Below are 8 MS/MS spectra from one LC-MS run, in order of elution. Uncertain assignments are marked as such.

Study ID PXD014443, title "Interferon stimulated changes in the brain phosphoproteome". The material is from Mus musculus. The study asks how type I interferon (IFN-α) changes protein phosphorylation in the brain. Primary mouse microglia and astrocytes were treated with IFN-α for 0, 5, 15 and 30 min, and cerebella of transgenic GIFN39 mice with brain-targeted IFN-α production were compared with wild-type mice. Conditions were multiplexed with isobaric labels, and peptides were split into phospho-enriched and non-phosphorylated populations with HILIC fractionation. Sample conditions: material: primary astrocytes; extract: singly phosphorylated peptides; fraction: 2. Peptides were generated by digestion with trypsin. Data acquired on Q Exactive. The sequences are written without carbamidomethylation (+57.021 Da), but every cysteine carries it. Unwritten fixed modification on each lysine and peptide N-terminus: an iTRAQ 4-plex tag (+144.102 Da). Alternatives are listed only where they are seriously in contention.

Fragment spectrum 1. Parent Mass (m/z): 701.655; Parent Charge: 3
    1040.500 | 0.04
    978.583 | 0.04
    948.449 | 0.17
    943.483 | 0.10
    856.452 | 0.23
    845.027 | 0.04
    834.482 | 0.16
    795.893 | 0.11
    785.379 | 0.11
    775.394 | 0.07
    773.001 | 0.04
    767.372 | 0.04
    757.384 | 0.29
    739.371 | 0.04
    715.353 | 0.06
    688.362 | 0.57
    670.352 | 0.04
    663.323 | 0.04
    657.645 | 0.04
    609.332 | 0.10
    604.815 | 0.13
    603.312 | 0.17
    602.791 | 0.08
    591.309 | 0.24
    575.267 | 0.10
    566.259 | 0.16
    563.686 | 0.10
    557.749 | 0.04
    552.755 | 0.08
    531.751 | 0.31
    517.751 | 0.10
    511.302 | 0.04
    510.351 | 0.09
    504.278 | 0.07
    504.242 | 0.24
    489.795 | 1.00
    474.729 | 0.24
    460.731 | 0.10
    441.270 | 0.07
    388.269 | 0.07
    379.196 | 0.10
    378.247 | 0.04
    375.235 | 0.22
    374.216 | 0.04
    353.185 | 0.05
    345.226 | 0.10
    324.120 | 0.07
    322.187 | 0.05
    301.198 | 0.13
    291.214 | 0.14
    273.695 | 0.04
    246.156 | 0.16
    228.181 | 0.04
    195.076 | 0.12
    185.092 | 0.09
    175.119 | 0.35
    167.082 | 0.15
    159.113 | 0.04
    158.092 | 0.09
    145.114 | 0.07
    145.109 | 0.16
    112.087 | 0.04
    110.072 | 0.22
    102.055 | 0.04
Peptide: ERESSTNNSVS(ph)PSESLR
Probability correct: 0.98
Organism: Mus musculus | Measured neutral mass: 2101.943 Da
Ions assigned:
m/z 102.055: Imm-E
m/z 112.087: Imm-R-NH3
m/z 145.109: whole tag
m/z 158.092: y1-NH3
m/z 167.082: internal-PS-H2O
m/z 175.119: y1
m/z 185.092: internal-PS
m/z 246.156: a1
m/z 375.235: y3
m/z 379.196: y7-H3PO4++
m/z 474.729: b7++
m/z 504.278: y4
m/z 531.751: b8++
m/z 566.259: b9-H2O++
m/z 575.267: b9++
m/z 591.309: y5
m/z 670.352: y6-H2O
m/z 688.362: y6
m/z 715.353: b5-H2O
m/z 757.384: y7-H3PO4
m/z 856.452: y8-H3PO4
m/z 943.483: y9-H3PO4
m/z 948.449: b7

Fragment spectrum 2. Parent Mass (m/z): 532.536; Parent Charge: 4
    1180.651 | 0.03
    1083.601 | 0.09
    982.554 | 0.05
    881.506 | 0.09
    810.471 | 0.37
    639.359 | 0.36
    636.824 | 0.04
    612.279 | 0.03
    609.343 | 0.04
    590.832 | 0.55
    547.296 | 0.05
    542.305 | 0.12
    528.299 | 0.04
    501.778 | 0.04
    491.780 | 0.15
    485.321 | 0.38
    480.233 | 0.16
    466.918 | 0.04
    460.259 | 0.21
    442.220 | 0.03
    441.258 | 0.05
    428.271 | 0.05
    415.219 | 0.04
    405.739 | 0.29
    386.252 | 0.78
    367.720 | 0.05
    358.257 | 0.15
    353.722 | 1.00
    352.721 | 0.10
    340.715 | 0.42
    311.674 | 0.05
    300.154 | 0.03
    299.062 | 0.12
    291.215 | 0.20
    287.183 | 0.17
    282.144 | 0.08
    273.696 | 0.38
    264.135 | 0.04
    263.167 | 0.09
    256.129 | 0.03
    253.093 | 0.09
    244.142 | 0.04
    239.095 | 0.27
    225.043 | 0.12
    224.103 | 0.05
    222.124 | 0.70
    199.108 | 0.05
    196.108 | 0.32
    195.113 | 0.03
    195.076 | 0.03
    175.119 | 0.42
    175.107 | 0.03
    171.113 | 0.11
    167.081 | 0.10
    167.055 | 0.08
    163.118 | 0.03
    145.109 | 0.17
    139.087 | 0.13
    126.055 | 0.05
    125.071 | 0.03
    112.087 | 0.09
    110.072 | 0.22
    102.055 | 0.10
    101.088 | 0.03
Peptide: AAVVTS(ph)PPPTTAPHKER
Probability correct: 0.95
Could also be: AAVVT(ph)SPPPTTAPHKER, probability 0.05
Organism: Mus musculus | Measured neutral mass: 2126.115 Da
Ions assigned (first sequence):
m/z 102.055: Imm-E
m/z 110.072: Imm-H
m/z 112.087: Imm-R-NH3
m/z 145.109: whole tag
m/z 171.113: internal-AV
m/z 175.119: y1
m/z 195.113: internal-PP
m/z 199.108: internal-PT
m/z 282.144: internal-PTT-H2O
m/z 287.183: b2
m/z 300.154: internal-PTT
m/z 358.257: a3
m/z 386.252: b3
m/z 405.739: y5++
m/z 441.258: y6++
m/z 485.321: b4
m/z 491.780: y7++
m/z 542.305: y8++
m/z 590.832: y9++
m/z 639.359: y10++
m/z 810.471: y5
m/z 881.506: y6
m/z 982.554: y7
m/z 1083.601: y8
m/z 1180.651: y9

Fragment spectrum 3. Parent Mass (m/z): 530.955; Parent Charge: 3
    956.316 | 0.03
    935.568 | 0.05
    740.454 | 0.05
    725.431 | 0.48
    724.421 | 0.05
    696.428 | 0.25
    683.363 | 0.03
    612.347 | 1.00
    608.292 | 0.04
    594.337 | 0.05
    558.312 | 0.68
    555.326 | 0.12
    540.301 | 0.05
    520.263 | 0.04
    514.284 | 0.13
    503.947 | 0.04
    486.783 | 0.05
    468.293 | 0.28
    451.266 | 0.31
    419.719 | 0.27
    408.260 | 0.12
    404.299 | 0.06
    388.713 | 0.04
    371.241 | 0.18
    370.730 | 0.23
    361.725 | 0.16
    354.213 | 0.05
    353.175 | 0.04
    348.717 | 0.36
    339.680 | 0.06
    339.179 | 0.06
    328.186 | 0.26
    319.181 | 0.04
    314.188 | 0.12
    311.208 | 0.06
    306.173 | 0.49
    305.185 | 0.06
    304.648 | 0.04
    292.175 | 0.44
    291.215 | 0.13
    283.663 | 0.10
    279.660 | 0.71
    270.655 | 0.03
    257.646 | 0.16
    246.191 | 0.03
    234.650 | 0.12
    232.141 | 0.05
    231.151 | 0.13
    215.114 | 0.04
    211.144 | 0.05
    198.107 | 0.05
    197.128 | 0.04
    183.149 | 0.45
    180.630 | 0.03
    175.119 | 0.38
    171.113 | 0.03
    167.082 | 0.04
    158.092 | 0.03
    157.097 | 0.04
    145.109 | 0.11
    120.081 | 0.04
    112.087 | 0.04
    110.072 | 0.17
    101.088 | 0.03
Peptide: RSTS(ph)PIIGSPPVR
Probability correct: 0.90
Could also be: RST(ph)SPIIGSPPVR, probability 0.05
Organism: Mus musculus | Measured neutral mass: 1589.843 Da
Ions assigned (first sequence):
m/z 112.087: Imm-R-NH3
m/z 145.109: whole tag
m/z 158.092: y1-NH3
m/z 171.113: internal-IG
m/z 175.119: y1
m/z 183.149: internal-PI-CO
m/z 197.128: internal-PV
m/z 211.144: internal-PI
m/z 234.650: y4++
m/z 279.660: b4-H3PO4++
m/z 328.186: b5-H3PO4++
m/z 354.213: y3-NH3
m/z 371.241: y3
m/z 451.266: y4-NH3
m/z 468.293: y4
m/z 555.326: y5
m/z 558.312: b4-H3PO4
m/z 594.337: y6-H2O
m/z 612.347: y6
m/z 725.431: y7
m/z 935.568: y9

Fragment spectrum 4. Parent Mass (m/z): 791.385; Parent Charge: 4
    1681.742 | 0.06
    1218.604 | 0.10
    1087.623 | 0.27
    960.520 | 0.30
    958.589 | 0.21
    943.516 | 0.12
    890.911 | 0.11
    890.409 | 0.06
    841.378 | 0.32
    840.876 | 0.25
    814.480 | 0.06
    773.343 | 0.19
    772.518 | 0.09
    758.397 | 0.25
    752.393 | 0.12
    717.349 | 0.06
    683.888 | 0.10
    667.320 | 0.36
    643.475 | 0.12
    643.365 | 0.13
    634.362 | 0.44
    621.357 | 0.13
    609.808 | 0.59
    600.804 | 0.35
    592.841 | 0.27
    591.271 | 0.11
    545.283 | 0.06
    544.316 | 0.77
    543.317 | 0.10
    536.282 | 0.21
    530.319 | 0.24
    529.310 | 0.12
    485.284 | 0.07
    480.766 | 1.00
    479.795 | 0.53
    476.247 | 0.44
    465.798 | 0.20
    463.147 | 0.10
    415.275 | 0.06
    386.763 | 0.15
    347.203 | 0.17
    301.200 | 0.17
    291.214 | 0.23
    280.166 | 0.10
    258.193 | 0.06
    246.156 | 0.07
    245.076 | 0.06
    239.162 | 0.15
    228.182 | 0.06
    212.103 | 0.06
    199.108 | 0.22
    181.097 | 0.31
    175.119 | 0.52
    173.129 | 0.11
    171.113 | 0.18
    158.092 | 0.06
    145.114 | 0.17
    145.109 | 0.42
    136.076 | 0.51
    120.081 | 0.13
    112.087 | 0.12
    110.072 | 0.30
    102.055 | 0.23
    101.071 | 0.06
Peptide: LLKEGEEPTVYS(ph)DDEEPKDETAR
Probability correct: 0.95
Organism: Mus musculus | Measured neutral mass: 3161.511 Da
Ions assigned:
m/z 102.055: Imm-E
m/z 112.087: Imm-R-NH3
m/z 136.076: Imm-Y
m/z 145.109: whole tag
m/z 158.092: y1-NH3
m/z 171.113: internal-PT-CO
m/z 175.119: y1
m/z 181.097: internal-PT-H2O
m/z 199.108: internal-PT
m/z 245.076: internal-DE
m/z 246.156: y2
m/z 258.193: b1
m/z 347.203: y3
m/z 386.763: b4++
m/z 415.275: b5++
m/z 476.247: y4
m/z 479.795: b6++
m/z 480.766: y7++
m/z 485.284: internal-PKD
m/z 536.282: y8-H2O++
m/z 544.316: b7++
m/z 545.283: y8++
m/z 591.271: y5
m/z 592.841: b8++
m/z 600.804: y9-H2O++
m/z 609.808: y9++
m/z 634.362: b9-H2O++
m/z 643.365: b9++
m/z 643.475: b3
m/z 667.320: y10++
m/z 683.888: b10-H2O++
m/z 772.518: b4
m/z 840.876: y13-H3PO4++
m/z 841.378: y13-H3PO4++ 13C
m/z 890.409: y14-H3PO4++
m/z 890.911: y14-H3PO4++ 13C
m/z 958.589: b6
m/z 960.520: y7
m/z 1087.623: b7
m/z 1218.604: y9

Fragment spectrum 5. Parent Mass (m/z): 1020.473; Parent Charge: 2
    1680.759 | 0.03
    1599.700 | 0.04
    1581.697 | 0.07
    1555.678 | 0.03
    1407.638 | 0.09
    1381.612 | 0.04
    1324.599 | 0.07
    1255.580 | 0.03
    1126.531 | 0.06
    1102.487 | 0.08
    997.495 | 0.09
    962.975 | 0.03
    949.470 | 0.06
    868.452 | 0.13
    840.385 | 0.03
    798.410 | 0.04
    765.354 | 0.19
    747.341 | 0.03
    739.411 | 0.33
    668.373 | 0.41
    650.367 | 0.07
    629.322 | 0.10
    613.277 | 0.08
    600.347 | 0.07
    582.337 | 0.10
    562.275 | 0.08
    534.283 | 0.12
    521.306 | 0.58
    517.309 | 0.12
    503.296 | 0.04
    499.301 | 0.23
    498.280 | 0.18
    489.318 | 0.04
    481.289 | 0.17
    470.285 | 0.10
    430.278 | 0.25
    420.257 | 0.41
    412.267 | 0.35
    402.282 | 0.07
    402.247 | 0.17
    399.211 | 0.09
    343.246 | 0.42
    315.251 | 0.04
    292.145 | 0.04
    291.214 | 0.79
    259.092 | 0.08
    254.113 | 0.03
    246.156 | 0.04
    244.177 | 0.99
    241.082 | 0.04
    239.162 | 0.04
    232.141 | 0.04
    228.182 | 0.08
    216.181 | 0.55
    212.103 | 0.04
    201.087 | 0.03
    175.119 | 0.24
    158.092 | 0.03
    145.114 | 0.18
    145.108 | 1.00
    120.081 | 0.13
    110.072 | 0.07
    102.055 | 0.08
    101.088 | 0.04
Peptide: VVSSTS(ph)EEEEAFTEK
Probability correct: 0.60
Could also be: VVSST(ph)SEEEEAFTEK, probability 0.35
Organism: Mus musculus | Measured neutral mass: 2038.931 Da
Ions assigned (first sequence):
m/z 102.055: Imm-E
m/z 120.081: Imm-F
m/z 145.108: whole tag
m/z 201.087: internal-EA
m/z 216.181: a1
m/z 241.082: internal-EE-H2O
m/z 244.177: b1
m/z 259.092: internal-EE
m/z 291.214: y1
m/z 315.251: a2
m/z 343.246: b2
m/z 402.247: y2-H2O
m/z 402.282: a3
m/z 412.267: b3-H2O
m/z 420.257: y2
m/z 430.278: b3
m/z 489.318: a4
m/z 499.301: b4-H2O
m/z 503.296: y3-H2O
m/z 517.309: b4
m/z 521.306: y3
m/z 600.347: b5-H2O
m/z 650.367: y4-H2O
m/z 668.373: y4
m/z 739.411: y5
m/z 868.452: y6
m/z 997.495: y7
m/z 1126.531: y8
m/z 1255.580: y9
m/z 1324.599: y10-H3PO4
m/z 1599.700: y13-H3PO4

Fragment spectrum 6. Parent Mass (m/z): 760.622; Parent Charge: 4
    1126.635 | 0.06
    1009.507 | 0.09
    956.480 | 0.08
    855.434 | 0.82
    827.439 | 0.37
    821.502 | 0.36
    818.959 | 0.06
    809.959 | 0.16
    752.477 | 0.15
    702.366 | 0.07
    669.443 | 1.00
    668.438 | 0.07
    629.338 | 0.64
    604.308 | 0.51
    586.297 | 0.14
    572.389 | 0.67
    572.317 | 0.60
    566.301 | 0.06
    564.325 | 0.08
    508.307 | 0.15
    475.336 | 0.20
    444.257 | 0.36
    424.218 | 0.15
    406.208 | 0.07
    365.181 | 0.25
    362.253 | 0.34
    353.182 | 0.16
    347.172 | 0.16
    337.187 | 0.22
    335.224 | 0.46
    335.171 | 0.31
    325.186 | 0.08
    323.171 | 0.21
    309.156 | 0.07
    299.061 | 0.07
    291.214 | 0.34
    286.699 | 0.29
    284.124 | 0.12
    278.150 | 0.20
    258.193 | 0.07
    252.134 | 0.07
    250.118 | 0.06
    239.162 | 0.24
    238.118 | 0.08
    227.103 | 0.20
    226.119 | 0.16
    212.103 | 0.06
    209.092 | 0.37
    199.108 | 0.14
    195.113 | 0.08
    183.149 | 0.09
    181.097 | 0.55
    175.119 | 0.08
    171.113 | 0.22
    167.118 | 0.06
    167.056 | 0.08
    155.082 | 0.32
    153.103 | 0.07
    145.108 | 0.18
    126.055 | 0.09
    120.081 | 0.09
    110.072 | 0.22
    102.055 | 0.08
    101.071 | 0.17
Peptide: LGEQGPEPGPTPPQTPT(ph)PPST(ph)PPLAK
Probability correct: 0.50
Could also be: LGEQGPEPGPTPPQT(ph)PTPPST(ph)PPLAK, probability 0.35; LGEQGPEPGPT(ph)PPQTPTPPST(ph)PPLAK, probability 0.05
Organism: Mus musculus | Measured neutral mass: 3038.459 Da
Ions assigned (first sequence):
m/z 101.071: Imm-Q
m/z 102.055: Imm-E
m/z 145.108: whole tag
m/z 155.082: internal-GP
m/z 167.118: internal-PP-CO
m/z 171.113: internal-PT-CO
m/z 181.097: internal-PT-H2O
m/z 195.113: internal-PP
m/z 199.108: internal-PT
m/z 209.092: internal-PE-H2O
m/z 226.119: internal-PQ
m/z 227.103: internal-PE
m/z 252.134: internal-PGP
m/z 258.193: b1
m/z 284.124: internal-GPE
m/z 286.699: y4++
m/z 291.214: y1
m/z 323.171: internal-PPQ
m/z 335.224: y5++
m/z 353.182: internal-PGPT
m/z 362.253: y2
m/z 424.218: internal-TPPQ
m/z 444.257: b3
m/z 475.336: y3
m/z 566.301: y9++
m/z 572.317: b4
m/z 572.389: y4
m/z 629.338: b5
m/z 669.443: y5
m/z 752.477: y6-H3PO4
m/z 827.439: a7
m/z 855.434: b7
m/z 1009.507: b9

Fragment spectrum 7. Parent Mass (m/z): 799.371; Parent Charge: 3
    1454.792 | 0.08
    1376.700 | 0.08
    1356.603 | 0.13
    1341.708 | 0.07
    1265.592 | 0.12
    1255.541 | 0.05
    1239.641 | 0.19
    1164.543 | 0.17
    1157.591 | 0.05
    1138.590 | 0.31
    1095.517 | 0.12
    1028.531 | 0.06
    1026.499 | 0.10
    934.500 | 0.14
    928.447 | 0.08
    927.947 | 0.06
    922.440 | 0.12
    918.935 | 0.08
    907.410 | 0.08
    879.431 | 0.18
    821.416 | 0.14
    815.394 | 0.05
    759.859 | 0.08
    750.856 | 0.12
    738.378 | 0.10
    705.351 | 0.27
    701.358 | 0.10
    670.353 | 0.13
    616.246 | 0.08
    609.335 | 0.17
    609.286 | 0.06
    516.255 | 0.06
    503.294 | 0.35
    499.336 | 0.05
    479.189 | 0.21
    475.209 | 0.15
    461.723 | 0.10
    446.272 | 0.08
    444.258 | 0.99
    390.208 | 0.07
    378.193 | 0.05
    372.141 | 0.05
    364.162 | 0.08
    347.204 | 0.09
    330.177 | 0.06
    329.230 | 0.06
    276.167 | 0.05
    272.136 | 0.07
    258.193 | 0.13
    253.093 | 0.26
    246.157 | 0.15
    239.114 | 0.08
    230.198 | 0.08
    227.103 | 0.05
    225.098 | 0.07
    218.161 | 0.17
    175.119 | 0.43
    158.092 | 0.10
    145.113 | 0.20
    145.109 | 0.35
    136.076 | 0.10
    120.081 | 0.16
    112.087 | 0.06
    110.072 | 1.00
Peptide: IADPEHDHTGFLT(ph)EYVATR
Probability correct: 0.99
Organism: Mus musculus | Measured neutral mass: 2395.091 Da
Ions assigned:
m/z 110.072: Imm-H
m/z 112.087: Imm-R-NH3
m/z 120.081: Imm-F
m/z 136.076: Imm-Y
m/z 145.109: whole tag
m/z 158.092: y1-NH3
m/z 175.119: y1
m/z 225.098: internal-HD-CO
m/z 227.103: internal-PE
m/z 230.198: a1
m/z 239.114: internal-HT
m/z 253.093: internal-HD
m/z 258.193: b1
m/z 276.167: y2
m/z 329.230: b2
m/z 330.177: y3-NH3
m/z 347.204: y3
m/z 364.162: internal-PEH
m/z 444.258: b3
m/z 446.272: y4
m/z 461.723: b7++
m/z 479.189: internal-DPEH
m/z 609.286: b10++
m/z 609.335: y5
m/z 616.246: internal-PEHDH
m/z 670.353: b5
m/z 738.378: y6
m/z 821.416: y7-H3PO4
m/z 922.440: b7
m/z 927.947: y16-H3PO4++
m/z 928.447: y16-H3PO4++ 13C
m/z 934.500: y8-H3PO4
m/z 1138.590: y10-H3PO4
m/z 1239.641: y11-H3PO4
m/z 1376.700: y12-H3PO4

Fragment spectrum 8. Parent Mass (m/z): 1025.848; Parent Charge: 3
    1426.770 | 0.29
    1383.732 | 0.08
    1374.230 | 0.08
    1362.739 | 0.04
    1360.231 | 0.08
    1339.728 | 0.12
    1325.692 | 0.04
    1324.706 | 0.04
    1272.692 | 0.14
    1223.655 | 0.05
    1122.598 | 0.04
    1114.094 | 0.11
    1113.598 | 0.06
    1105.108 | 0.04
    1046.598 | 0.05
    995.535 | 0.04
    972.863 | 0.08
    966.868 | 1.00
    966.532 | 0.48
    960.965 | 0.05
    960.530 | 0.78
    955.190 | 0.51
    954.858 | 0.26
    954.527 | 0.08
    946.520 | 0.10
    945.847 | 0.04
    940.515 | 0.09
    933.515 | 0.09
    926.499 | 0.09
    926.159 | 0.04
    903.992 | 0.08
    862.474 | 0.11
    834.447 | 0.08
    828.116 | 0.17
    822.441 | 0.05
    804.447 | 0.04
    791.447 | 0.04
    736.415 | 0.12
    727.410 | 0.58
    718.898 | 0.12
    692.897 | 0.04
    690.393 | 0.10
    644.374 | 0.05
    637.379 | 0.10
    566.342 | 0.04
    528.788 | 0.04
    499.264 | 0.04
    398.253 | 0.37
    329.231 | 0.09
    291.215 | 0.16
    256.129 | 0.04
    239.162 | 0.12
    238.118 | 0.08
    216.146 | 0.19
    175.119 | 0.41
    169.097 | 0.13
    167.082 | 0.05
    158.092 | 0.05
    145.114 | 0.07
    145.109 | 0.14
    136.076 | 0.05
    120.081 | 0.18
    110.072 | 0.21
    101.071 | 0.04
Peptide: ALS(ph)PAAPRPSRGPS(ph)PGPELAATPASIFR
Probability correct: 0.99
Organism: Mus musculus | Measured neutral mass: 3074.522 Da
Ions assigned:
m/z 120.081: Imm-F
m/z 145.109: whole tag
m/z 158.092: y1-NH3
m/z 175.119: y1
m/z 216.146: b1
m/z 238.118: internal-PAS-H2O
m/z 256.129: internal-PAS
m/z 329.231: b2
m/z 398.253: b3-H3PO4
m/z 566.342: b5-H3PO4
m/z 637.379: b6-H3PO4
m/z 644.374: b12-H3PO4++
m/z 690.393: y6
m/z 692.897: b13-H3PO4++
m/z 791.447: y7
m/z 862.474: y8
m/z 933.515: y9
m/z 995.535: y20-H3PO4++
m/z 1046.598: y10
m/z 1272.692: y12
m/z 1426.770: y14